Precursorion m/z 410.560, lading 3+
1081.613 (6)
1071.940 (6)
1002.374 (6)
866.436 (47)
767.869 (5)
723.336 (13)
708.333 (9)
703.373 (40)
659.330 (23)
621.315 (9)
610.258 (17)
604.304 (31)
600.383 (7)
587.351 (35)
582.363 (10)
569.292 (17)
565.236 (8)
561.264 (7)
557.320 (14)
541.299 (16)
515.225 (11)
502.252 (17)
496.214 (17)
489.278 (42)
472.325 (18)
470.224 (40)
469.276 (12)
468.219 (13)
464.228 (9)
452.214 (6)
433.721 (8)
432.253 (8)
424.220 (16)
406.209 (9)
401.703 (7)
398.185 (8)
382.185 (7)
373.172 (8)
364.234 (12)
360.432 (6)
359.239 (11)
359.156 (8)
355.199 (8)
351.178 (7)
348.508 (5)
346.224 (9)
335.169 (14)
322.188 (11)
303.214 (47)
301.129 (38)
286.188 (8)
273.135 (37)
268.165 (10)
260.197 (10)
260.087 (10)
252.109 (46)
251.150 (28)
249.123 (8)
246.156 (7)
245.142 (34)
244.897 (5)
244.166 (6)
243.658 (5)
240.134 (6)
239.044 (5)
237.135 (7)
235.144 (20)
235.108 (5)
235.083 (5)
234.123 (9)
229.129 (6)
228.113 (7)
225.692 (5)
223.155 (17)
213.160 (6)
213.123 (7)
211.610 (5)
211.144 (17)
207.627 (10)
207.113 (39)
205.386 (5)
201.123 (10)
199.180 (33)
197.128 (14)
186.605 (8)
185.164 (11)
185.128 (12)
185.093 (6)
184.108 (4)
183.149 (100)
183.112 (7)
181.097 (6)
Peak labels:
ion	m/z
y2 +KR	303.214
y3 +E	432.253
y4 +G	489.278
y4^2	245.142
y5 +D	604.304
y6 +V	703.373
y7 +Y	866.436
y7^2	433.721
y8^2 +H	502.252
y8^3	335.169
b3 +LLH	364.234
b8^2	464.228
y2-NH3	286.188
y3-H2O^2	207.627
b3-H2O	346.224
a2	199.180
internal HYVD	515.225
Best candidate: LLHYVDGEKR
Estimated confidence: high
Modified residues: none; Formula: C55H88N16O16; Calculated mass: 1228.6564 Da; Intensity explained: 28%; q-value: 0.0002; Order not shown by the fragments: K9-R10

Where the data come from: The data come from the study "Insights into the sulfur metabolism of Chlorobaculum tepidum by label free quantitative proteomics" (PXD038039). The origin of the sample is Chlorobaculum tepidum TLS. Label-free proteomics of the green sulfur bacterium Chlorobaculum tepidum at different metabolic states: sulfur production (10 h), start (20 h) and end (40 h) of sulfur consumption after incubation. Whole cell lysates and purified extracellular sulfur globules were analysed. Experimental condition: material: whole cell lysate; time: 20 hours post incubation. Peptides were produced with trypsin as the protease. Fragmentation by HCD.